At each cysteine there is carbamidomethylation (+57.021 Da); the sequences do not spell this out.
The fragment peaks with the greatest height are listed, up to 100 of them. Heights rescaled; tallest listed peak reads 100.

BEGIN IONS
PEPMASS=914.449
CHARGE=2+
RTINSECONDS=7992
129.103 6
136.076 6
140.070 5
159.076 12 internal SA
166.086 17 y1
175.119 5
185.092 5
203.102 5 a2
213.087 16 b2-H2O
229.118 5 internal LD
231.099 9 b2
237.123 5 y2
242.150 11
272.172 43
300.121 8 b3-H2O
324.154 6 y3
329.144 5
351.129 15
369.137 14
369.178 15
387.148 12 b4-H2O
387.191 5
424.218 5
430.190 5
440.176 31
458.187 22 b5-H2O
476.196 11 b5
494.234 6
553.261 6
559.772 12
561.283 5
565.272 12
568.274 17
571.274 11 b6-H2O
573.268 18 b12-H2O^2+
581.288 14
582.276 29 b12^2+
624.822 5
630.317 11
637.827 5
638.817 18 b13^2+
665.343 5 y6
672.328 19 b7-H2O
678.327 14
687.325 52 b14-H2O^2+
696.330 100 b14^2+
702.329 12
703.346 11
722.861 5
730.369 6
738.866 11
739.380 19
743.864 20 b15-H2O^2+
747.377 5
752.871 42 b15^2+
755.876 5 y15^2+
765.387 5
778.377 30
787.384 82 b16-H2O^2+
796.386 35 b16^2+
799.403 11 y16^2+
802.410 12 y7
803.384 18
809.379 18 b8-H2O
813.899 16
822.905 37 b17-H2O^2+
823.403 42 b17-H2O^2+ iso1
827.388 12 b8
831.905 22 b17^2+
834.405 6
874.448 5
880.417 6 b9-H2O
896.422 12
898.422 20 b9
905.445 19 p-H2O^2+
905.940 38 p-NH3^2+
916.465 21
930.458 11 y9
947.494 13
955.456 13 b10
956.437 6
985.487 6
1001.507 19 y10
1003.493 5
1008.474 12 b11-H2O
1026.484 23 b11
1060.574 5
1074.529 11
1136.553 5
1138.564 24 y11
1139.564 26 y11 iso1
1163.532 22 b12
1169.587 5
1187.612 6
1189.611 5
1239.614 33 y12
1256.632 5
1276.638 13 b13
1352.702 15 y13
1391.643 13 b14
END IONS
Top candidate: ETSSALTHAGAHLDLSAF
Match probability: 0.99
Molecular formula: C79H122N22O28 | Calculated monoisotopic mass: 1826.8799 Da | Bonds covered: 15 of 17 | From protein: Splicing factor 3A subunit 3 (SF3A3, Q12874) | Location: 232-249 | Order not shown by the fragments: E1-T2, S4-A5

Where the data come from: Sampled organism(s): Homo sapiens. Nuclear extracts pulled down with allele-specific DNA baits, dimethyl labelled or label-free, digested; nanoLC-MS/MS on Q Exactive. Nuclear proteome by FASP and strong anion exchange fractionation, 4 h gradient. Recorded for this sample: strain: LoVo. Fragmentation = HCD.